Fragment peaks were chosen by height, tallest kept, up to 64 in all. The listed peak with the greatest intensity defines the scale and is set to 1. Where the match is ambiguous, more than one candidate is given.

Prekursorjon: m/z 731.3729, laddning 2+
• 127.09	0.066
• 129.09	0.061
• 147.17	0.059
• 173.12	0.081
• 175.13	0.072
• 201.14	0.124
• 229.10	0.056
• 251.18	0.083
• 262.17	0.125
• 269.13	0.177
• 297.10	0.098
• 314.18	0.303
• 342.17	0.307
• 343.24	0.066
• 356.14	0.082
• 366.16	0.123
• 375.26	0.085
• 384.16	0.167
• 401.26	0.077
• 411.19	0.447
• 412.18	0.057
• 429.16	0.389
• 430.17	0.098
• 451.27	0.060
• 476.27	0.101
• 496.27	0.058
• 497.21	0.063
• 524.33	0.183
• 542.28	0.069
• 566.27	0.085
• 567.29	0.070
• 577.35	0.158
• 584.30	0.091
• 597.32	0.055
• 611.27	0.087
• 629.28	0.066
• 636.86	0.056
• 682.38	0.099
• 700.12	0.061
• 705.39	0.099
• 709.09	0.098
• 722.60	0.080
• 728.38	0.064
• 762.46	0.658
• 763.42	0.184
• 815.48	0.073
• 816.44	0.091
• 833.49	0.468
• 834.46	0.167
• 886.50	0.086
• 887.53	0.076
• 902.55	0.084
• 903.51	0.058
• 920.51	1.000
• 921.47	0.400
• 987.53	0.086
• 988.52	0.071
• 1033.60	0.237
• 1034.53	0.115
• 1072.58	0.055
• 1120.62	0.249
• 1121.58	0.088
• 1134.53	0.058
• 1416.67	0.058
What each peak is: 175.13 is y1; 262.17 is y2; 375.26 is y3; 476.27 is y4; 577.35 is y5; 705.39 is y6; 762.46 is y7; 833.49 is y8; 920.51 is y9; 1033.60 is y10; 1120.62 is y11; 342.17 is b2; 429.16 is b3; 542.28 is b4; 629.28 is b5; 815.48 is y8-H2O; 816.44 is y8-NH3; 902.55 is y9-H2O; 411.19 is b3-H2O; 524.33 is b4-H2O; 611.27 is b5-H2O; 682.38 is b6-H2O; 201.14 is a1; 314.18 is a2; 401.26 is a3; 722.60 is prec-H2O++; 430.17 is b3 M+1; 763.42 is y7 M+1; 834.46 is y8 M+1; 921.47 is y9 M+1; 1034.53 is y10 M+1; 1121.58 is y11 M+1
Call: C[Nethylmaleimide]LSLSAGQTTLSR
Reliability: 0.99
Mods: N-ethylmaleimide on C1
Molecular formula: C60H104N18O22S
Calculated monoisotopic mass: 1460.7293 Da
Mass error: +1.3 ppm
Intensity explained: 73%
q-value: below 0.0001
Protein match: Mini-chromosome maintenance complex-binding protein (MCMBP, Q9BTE3)
Position in protein: 602-614
Organism: Homo sapiens
Order taken from the database: C1-L2

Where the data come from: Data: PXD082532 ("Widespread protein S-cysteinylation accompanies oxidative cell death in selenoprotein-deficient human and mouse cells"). Organisms in this study: Homo sapiens and Mus musculus. Conditions of this sample: extract: in-gel tryptic digest. The protease used was trypsin. MS instrument: Orbitrap Fusion Lumos | fragmentation: HCD. Fragment masses are of low resolution, good to about 0.5 m/z.